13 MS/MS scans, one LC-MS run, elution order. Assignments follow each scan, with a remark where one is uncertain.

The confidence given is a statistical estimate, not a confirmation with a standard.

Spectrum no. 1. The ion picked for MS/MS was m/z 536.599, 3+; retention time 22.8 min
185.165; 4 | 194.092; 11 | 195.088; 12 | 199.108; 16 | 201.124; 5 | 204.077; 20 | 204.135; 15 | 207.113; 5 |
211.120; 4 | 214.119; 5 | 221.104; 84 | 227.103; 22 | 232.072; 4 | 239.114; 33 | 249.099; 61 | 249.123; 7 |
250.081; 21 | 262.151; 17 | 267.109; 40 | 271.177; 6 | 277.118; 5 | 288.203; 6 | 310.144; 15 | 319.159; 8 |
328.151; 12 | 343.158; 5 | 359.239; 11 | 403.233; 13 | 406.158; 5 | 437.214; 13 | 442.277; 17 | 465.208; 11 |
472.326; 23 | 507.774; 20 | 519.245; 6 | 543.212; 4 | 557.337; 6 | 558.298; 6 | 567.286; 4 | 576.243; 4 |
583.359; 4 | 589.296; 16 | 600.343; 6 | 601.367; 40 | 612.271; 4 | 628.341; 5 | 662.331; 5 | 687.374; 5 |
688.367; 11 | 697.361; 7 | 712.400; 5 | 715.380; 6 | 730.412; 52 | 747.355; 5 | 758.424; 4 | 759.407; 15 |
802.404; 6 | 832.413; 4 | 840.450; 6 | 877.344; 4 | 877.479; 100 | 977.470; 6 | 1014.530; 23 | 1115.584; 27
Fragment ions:
288.203  y2+ +LR
359.239  y3+ +A
472.326  y4+ +L
601.367  y5+ +E
730.412  y6+ +E
877.479  y7+ +F
1014.530  y8+ +H
507.774  y8++
1115.584  y9+ +T
558.298  y9++
267.109  b2+ +EH
271.177  y2-NH3+
583.359  y5-H2O+
712.400  y6-H2O+
662.331  y11-H2O++
249.099  b2-H2O+
576.243  b5-H2O+
239.114  a2+
199.108  int(PE-CO)
227.103  int(PE)
249.123  int(FE-CO)
277.118  int(FE)
328.151  int(PET)
406.158  int(FEE)
465.208  int(HPET)
519.245  int(FEEL)
Plausible peptides:
#1 EHPETHFEELALR (confidence 99%)
Elemental formula: C71H106N20O23
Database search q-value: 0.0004

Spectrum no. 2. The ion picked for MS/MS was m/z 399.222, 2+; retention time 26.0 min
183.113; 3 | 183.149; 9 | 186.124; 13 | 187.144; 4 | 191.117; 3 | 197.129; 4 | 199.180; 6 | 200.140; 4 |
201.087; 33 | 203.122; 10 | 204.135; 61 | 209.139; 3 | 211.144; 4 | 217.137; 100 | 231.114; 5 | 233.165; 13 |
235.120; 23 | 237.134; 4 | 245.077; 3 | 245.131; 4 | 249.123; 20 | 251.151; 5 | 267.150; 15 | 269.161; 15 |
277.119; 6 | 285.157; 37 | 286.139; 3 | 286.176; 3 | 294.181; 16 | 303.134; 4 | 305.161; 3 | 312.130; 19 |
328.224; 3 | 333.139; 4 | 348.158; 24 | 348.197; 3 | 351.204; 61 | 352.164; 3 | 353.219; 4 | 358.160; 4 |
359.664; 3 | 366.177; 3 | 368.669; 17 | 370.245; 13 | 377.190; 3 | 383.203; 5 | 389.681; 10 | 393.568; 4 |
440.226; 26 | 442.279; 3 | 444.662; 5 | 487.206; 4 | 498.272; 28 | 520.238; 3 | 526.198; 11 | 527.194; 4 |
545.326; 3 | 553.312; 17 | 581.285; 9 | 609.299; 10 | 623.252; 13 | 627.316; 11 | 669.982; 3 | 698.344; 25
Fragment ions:
269.161  y2+ +IH
383.203  y3+ +N
440.226  y4+ +G
553.312  y5+ +I
245.131  b2+ +MI
251.151  y2-H2O+
366.177  y3-NH3+
217.137  a2+
285.157  int(IGN)
Plausible peptides:
#1 MIIGNIH (confidence 65%)

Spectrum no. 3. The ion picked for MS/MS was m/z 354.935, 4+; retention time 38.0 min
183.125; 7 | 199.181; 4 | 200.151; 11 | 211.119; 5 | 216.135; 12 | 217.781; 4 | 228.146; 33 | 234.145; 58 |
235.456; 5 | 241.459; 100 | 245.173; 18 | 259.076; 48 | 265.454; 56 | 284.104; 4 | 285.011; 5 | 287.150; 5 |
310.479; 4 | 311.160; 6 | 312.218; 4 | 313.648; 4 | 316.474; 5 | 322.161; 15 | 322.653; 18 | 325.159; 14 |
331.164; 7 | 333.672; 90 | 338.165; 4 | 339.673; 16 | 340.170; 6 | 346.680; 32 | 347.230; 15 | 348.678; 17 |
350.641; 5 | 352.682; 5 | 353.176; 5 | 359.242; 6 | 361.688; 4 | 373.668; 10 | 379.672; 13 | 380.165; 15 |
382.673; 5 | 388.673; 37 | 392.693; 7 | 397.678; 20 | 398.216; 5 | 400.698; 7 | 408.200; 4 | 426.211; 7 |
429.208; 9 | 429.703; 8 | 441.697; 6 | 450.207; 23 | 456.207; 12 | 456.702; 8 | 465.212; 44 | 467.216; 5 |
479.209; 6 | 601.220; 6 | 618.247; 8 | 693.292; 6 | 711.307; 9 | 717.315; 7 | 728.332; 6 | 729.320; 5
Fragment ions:
234.145  y2+ +SK
347.230  y3+ +I
228.146  b2+ +RA
397.678  b7++
479.209  b8++ +Y
216.135  y2-H2O+
379.672  y6-H2O++
380.165  y6-NH3++
429.208  y7-H2O++
429.703  y7-NH3++
211.119  b2-NH3+
426.211  b4-NH3+
200.151  a2+
Plausible peptides:
#1 RAQSVVDYLISK with a calcium ion in place of two protons (+37.947 Da) (unlocalised) (confidence 90%)

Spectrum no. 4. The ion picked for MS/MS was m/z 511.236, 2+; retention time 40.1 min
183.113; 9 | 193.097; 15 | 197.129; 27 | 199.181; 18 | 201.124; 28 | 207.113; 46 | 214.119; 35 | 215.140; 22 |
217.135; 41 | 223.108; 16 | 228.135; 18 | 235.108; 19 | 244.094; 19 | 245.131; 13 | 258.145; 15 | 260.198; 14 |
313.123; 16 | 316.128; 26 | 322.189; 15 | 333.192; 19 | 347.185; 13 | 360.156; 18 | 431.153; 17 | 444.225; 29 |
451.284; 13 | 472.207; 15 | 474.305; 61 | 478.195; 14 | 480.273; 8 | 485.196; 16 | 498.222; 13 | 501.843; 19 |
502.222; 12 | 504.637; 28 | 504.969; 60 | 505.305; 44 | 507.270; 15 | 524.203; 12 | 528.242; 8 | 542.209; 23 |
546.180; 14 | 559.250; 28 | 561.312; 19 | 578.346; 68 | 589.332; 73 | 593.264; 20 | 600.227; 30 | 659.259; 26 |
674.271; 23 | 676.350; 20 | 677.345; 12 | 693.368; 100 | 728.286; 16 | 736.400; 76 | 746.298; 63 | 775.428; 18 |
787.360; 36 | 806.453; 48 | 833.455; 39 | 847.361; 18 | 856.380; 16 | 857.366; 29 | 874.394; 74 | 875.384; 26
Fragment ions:
559.250  y4+
674.271  y5+ +D
787.360  y6+ +I
874.394  y7+ +S
235.108  b2+ +FS
600.227  b5+ +IDD(na)
258.145  y2-NH3+
856.380  y7-H2O+
857.366  y7-NH3+
207.113  a2+
502.222  prec-H2O++
Plausible peptides:
#1 FSIDDFQK and a sodium ion in place of a proton (+21.982 Da), position not fixed by the fragments (confidence 90%)

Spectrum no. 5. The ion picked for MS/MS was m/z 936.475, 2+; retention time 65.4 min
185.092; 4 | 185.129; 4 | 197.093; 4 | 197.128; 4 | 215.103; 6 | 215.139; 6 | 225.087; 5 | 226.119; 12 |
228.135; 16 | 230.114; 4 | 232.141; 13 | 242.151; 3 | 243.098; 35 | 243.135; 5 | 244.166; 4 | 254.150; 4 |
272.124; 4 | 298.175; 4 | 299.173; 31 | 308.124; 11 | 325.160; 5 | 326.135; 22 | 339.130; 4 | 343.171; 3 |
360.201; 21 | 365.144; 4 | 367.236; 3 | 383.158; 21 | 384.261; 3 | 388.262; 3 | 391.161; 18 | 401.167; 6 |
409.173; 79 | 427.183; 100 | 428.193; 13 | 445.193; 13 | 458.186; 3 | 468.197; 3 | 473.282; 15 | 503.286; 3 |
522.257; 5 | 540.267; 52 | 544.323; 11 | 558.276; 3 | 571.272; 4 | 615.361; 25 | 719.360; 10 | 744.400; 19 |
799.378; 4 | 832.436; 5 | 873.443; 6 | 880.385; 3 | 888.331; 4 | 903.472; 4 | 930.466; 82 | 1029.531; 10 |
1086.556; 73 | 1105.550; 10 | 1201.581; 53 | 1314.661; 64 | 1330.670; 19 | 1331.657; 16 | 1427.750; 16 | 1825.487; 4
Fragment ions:
232.141  y2+ +GR
360.201  y3+ +Q
473.282  y4+ +I
544.323  y5+ +A
615.361  y6+ +A
744.400  y7+ +E
873.443  y8+ +E
930.466  y9+ +G
1029.531  y10+ +V
1086.556  y11+ +G
1201.581  y12+ +D
1314.661  y13+ +I
1427.750  y14+ +I
243.098  b2+ +(+26)-DT
445.193  b4+ +TT
558.276  b5+ +I
343.171  y3-NH3+
225.087  b2-H2O+
326.135  b3-H2O+
427.183  b4-H2O+
540.267  b5-H2O+
215.103  a2+
185.129  int(AI)
197.128  int(TI-H2O)
215.139  int(TI)
242.151  int(IQ)
272.124  int(DGV)
299.173  int(IQG)
401.167  int(EEAA)
Plausible peptides:
#1 (+26)-DTTTIIDGVGEEAAIQGR (confidence 85%)
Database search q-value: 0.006

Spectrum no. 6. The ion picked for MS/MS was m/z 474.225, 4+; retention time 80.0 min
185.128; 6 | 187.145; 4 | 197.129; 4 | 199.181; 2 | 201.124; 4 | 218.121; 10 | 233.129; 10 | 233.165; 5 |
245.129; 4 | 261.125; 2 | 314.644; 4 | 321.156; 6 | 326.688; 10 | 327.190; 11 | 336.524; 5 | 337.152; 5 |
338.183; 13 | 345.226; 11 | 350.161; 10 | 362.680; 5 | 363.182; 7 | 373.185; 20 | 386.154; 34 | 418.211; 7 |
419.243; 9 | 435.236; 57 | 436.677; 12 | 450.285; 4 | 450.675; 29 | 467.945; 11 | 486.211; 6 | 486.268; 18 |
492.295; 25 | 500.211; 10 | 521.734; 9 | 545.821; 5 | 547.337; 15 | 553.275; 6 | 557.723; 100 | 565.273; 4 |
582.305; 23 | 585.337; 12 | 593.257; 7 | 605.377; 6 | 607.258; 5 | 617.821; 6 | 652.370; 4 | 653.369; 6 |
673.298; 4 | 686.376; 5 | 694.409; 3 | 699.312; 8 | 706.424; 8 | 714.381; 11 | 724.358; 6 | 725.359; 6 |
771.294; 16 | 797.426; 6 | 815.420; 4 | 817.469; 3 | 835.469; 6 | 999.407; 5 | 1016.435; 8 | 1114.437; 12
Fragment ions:
338.183  y2+ +YR
435.236  y3+ +P
218.121  y3++
582.305  y4+ +F
999.407  b10+
1114.437  b11+ +D
321.156  y2-NH3+
418.211  y3-NH3+
565.273  y4-NH3+
Plausible peptides:
#1 AAIAYGADEVDVVFPYR and a potassium ion in place of a proton (+37.956 Da), position not fixed by the fragments (confidence 40%)

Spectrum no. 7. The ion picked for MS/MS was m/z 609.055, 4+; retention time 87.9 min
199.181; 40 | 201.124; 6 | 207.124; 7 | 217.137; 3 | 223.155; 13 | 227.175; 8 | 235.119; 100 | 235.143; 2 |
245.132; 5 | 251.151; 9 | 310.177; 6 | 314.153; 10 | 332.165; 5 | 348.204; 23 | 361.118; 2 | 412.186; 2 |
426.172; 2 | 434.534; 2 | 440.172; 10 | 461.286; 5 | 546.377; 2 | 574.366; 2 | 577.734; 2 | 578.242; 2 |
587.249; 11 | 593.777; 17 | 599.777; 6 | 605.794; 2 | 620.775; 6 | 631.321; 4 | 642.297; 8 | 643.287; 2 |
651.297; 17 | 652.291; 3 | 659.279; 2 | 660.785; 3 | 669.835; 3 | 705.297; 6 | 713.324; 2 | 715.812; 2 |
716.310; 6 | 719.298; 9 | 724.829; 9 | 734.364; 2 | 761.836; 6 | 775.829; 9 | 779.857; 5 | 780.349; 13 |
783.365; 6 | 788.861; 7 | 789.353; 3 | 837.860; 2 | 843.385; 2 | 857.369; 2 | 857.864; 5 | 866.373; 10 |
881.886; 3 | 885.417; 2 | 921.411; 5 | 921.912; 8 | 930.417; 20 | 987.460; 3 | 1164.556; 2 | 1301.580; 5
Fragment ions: nothing assigned
Plausible peptides: no peptide assigned

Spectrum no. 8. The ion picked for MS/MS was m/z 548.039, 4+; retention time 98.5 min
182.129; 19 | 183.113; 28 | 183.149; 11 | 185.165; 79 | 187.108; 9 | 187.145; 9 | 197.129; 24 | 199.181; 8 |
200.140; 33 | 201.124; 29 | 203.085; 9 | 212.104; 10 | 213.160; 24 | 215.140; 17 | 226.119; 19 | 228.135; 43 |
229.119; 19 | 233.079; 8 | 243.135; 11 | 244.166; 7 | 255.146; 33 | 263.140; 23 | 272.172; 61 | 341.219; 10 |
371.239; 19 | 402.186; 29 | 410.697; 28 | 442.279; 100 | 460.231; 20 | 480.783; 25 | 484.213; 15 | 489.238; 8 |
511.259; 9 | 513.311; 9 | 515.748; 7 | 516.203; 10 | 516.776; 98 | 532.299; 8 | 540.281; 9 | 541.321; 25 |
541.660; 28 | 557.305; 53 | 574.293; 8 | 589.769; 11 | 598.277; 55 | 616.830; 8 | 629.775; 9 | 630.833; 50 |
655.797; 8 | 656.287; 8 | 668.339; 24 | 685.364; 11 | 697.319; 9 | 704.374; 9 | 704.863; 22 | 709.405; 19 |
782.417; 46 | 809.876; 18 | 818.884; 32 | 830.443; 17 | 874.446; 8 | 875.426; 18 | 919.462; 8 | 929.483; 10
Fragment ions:
272.172  y2+ +PR
371.239  y3+ +V
442.279  y4+ +A
557.305  y5+ +D
685.364  y6+ +Q
782.417  y7+ +P
929.483  y8+ +F
598.277  y10++ +VE(ca)
818.884  y15++
875.426  y16++ +I
213.160  b2+ +IV
341.219  b3+ +Q
255.146  y2-NH3+
540.281  y5-NH3+
668.339  y6-NH3+
809.876  y15-H2O++
185.165  a2+
197.129  int(VP)
200.140  int(VQ-CO)
226.119  int(PQ)
228.135  int(VQ)
Plausible peptides:
#1 IVQVIGAVVDVEFPQDAVPR and a calcium ion in place of two protons (+37.947 Da), position not fixed by the fragments (confidence 90%)

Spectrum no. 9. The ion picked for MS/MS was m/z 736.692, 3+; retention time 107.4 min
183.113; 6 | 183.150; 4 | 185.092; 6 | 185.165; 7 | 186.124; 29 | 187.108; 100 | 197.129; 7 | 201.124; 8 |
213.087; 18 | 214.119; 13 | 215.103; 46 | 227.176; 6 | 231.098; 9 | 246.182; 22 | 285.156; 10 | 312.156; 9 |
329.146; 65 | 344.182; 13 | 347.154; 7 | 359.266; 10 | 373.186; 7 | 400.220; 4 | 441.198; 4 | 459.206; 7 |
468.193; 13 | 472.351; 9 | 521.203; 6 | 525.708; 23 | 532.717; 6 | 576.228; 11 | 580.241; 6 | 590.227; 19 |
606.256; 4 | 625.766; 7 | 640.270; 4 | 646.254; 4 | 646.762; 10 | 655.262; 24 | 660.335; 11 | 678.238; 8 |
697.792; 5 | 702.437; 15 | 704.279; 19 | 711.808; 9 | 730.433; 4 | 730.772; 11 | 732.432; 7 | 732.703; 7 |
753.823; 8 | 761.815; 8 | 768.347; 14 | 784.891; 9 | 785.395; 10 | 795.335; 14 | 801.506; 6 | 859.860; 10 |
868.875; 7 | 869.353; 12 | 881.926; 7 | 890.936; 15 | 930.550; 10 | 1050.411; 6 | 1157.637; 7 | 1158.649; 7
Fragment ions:
246.182  y2+ +VK
359.266  y3+ +L
472.351  y4+ +I
702.437  y6+ +TE
801.506  y7+ +V
930.550  y8+ +E
1158.649  y10+ +EV
890.936  y16++
215.103  b2+ +DV
329.146  b3+ +N
678.238  b6+ +VPD(ca)
1050.411  b10+
881.926  y16-H2O++
187.108  a2+
183.113  int(VT-H2O)
186.124  int(VN-CO)
197.129  int(VP)
201.124  int(VT)
213.087  int(TE-H2O)
214.119  int(VN)
227.176  int(IL)
231.098  int(TE)
344.182  int(TEI)
459.206  int(EVTE)
Plausible peptides:
#1 DVNVPDIGSDEVEVTEILVK plus a calcium ion in place of two protons (+37.947 Da), site not determined (confidence 90%)

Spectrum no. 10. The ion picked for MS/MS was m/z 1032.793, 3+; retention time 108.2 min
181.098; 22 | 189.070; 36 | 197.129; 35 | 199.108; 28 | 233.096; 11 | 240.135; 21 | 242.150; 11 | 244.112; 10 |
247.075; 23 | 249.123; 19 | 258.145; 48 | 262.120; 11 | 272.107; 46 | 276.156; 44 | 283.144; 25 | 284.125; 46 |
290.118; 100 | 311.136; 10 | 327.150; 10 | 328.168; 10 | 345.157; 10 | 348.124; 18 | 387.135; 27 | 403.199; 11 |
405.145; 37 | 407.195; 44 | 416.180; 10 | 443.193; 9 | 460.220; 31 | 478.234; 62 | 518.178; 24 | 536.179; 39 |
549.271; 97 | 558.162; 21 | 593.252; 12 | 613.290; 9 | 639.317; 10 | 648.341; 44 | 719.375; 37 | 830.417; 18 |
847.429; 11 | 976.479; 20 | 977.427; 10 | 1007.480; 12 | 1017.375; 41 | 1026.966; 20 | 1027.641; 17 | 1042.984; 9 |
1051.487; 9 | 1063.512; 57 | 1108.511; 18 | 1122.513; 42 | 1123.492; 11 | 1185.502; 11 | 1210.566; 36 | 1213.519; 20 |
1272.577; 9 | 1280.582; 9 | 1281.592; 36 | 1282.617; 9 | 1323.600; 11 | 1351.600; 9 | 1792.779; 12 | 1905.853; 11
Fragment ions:
276.156  y2+ +EK
407.195  y3+ +M
478.234  y4+ +A
549.271  y5+ +A
648.341  y6+ +V
719.375  y7+ +A
847.429  y8+ +Q
976.479  y9+ +E
1063.512  y10+ +S
1210.566  y11+ +F
1792.779  y17+
1905.853  y18+ +I
1051.487  y20++ +PV
1108.511  y21++ +N
189.070  b2+ +MG
290.118  b3+ +T
536.179  b5+ +MD
258.145  y2-H2O+
460.220  y4-H2O+
830.417  y8-NH3+
1042.984  y20-NH3++
1272.577  y24-NH3++
272.107  b3-H2O+
518.178  b5-H2O+
262.120  a3+
181.098  int(PT-H2O)
197.129  int(PV)
199.108  int(PT)
233.096  int(TM)
242.150  int(AVA)
247.075  int(MD)
249.123  int(TF)
348.124  int(TMD)
405.145  int(GTMD)
416.180  int(SEQA)
Plausible peptides:
#1 MGTMDPTFNPVITDDSAAFSEQAVAAMEK with a sodium ion in place of a proton (+21.982 Da); the site is not settled (confidence 85%)

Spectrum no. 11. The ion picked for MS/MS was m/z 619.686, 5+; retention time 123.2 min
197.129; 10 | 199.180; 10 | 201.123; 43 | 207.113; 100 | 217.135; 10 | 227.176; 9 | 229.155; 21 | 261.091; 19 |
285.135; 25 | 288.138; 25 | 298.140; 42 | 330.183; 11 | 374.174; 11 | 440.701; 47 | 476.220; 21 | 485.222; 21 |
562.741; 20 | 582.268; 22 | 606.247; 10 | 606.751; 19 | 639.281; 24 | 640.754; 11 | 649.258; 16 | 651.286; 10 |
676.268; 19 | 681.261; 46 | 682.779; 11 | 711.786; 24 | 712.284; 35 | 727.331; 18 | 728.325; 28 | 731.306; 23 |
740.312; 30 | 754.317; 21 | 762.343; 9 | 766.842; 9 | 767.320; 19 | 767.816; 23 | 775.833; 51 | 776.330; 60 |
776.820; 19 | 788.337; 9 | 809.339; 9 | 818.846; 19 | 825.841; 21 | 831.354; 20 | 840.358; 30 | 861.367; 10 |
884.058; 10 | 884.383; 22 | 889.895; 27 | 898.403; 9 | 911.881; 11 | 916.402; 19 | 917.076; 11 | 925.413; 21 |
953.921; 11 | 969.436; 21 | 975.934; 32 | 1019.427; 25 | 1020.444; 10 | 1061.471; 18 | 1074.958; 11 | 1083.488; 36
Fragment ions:
639.281  y11++
740.312  y13++ +AM
775.833  y14++ +A
840.358  y15++ +E
889.895  y16++ +V
925.413  y17++ +A
975.934  y18++ +T
1083.488  y20++ +SQ
884.058  y24+++
916.402  y25+++ +P
201.123  b2+ +IS
731.306  y13-H2O++
766.842  y14-H2O++
767.320  y14-NH3++
831.354  y15-H2O++
1074.958  y20-NH3++
330.183  b3-H2O+
298.140  int(PAE)
582.268  int(PAEFH)
767.816  y14-NH3++ isotope
776.330  y14++ isotope
Plausible peptides:
#1 ISFPAEFHSQTAVEAAMTLYEQMQAAGK with a calcium ion in place of two protons (+37.947 Da) (unlocalised) (confidence 40%)

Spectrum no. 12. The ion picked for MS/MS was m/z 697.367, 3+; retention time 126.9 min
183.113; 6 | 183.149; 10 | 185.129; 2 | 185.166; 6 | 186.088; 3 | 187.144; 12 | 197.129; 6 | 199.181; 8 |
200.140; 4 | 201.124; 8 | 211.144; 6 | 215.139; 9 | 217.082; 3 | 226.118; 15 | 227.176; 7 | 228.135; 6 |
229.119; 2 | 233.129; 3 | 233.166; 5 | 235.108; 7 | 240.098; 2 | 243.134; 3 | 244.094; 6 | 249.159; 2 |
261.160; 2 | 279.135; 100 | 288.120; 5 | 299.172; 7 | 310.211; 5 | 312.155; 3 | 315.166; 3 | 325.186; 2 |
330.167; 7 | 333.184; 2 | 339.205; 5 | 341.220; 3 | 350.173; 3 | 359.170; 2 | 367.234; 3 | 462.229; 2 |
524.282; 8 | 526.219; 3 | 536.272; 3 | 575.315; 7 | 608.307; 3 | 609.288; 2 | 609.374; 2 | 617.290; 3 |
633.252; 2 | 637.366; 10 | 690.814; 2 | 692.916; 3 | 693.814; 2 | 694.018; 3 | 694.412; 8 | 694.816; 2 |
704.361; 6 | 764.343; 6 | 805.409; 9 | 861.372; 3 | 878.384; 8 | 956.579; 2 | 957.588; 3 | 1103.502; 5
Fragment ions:
279.135  y2+ +PY
350.173  y3+ +A
215.139  b2+ +IT
330.167  b3+ +D
764.343  b7+
878.384  b8+ +N
1103.502  b10+ +PQ
197.129  b2-H2O+
312.155  b3-H2O+
617.290  b6-H2O+
861.372  b8-NH3+
187.144  a2+
185.129  int(IA)
186.088  int(AN)
199.181  int(LL-CO)
200.140  int(NL-CO)
217.082  int(TD)
226.118  int(PQ)
227.176  int(LL)
228.135  int(NL)
235.108  int(AY)
244.094  int(EN)
288.120  int(TDA)
299.172  int(IAN)
339.205  int(PQI)
341.220  int(NLL)
524.282  int(PQIAN)
637.366  int(PQIANL)
Plausible peptides:
#1 ITDAYAENPQIANLLLAPY (confidence 90%)
Elemental formula: C96H148N22O30
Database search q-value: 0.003

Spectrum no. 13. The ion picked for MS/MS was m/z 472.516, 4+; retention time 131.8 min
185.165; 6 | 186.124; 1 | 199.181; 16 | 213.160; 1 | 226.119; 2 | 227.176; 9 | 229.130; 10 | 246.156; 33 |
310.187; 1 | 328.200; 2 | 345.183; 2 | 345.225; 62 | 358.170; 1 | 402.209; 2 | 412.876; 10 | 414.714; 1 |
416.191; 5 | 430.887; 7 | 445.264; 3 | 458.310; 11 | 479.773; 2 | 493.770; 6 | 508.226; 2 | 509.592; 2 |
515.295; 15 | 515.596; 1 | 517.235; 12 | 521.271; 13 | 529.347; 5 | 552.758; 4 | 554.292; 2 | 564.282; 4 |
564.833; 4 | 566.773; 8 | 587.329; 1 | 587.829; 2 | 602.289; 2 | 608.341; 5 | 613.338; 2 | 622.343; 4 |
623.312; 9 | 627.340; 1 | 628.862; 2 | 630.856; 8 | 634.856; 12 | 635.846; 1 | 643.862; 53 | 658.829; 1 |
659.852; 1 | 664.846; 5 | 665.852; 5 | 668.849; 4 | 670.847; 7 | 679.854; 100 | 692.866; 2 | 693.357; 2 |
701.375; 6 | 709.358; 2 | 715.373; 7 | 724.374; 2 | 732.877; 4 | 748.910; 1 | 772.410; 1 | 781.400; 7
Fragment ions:
246.156  y2+ +AR
345.225  y3+ +V
458.310  y4+ +L
529.347  y5+ +A
668.849  y13++
732.877  y14++ +Q
781.400  y15++ +P
227.176  b2+ +II
229.130  y2-NH3+
328.200  y3-NH3+
199.181  a2+
Plausible peptides:
#1 IIVPQALVNAVSDALVAR with a calcium ion in place of two protons (+37.947 Da) (unlocalised) (confidence 40%)

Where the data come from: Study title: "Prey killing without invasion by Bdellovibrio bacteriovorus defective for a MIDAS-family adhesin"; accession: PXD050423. Proteomics of empty E. coli prey bdelloplasts left after predation by a Bdellovibrio bacteriovorus mutant lacking the MIDAS adhesin gene bd0875. The aim was to show that predator proteins secreted during failed invasion remain in the dead prey. A single enriched sample was analysed. Experimental condition: organism: Escherichia coli prey with Bdellovibrio bacteriovorus predator; strain: B. bacteriovorus HD100 Δbd0875 on E. coli S17-1; material: empty bdelloplasts enriched by Percoll gradient; genotype: predator deletion of bd0875 (MIDAS adhesin). The enzyme used for digestion was trypsin. The measurements used Q Exactive as the mass spectrometer and HCD for fragmentation.